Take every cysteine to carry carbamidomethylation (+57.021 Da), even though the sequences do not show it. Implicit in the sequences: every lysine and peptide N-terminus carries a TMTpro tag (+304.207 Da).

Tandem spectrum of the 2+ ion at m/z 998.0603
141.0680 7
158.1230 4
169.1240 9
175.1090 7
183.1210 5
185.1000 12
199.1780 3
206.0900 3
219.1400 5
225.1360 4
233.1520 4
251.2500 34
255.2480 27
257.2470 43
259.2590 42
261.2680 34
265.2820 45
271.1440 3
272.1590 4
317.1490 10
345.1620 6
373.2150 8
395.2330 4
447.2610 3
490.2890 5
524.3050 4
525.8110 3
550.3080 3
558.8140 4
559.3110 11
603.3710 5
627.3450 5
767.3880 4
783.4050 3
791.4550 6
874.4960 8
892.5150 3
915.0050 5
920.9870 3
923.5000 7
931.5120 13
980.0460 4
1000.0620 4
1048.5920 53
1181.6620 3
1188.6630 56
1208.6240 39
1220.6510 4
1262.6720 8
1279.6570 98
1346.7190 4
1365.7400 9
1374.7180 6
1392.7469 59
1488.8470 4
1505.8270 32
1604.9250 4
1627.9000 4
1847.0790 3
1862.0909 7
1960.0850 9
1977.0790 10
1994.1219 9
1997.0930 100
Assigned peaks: 1279.6570 = b(10), 1392.7469 = b(11), 1048.5920 = b(8), 1208.6240 = b(9), 1505.8270 = b(12), 931.5120 = b(7)-18, 373.2150 = y(4)-18, 874.4960 = b(6)-18, 345.1620 = int. CAL, 791.4550 = b(5), 1374.7180 = b(11)-18, 490.2890 = y(5), 603.3710 = y(6), 1604.9250 = b(13), 233.1520 = y(2), 892.5150 = b(6)
Best candidate: LQSGTTGVCALIVGTTL, near certain, 99%
Mods: only the fixed ones
Theoretical neutral mass: 1994.1043 Da
Error: +0.9 ppm
Measured neutral mass: 1994.106 Da
Specificity: one end was not made by the enzyme
Residues the ladder does not order: L1-T5, G7-V8, G14-T15, T16-L17

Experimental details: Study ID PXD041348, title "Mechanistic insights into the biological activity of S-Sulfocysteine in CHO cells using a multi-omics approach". The biological material was derived from Cricetulus griseus. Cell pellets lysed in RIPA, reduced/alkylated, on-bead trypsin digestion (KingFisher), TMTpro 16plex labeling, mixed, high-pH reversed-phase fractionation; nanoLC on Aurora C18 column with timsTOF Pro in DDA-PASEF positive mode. Recorded for this sample: run type: fraction series; strain: CHO-K1 GS; material: cells; extract: tryptic peptides, high pH reversed-phase fraction; fraction: fraction 4. The protease here was trypsin. Note that the instrument was timsTOF Pro.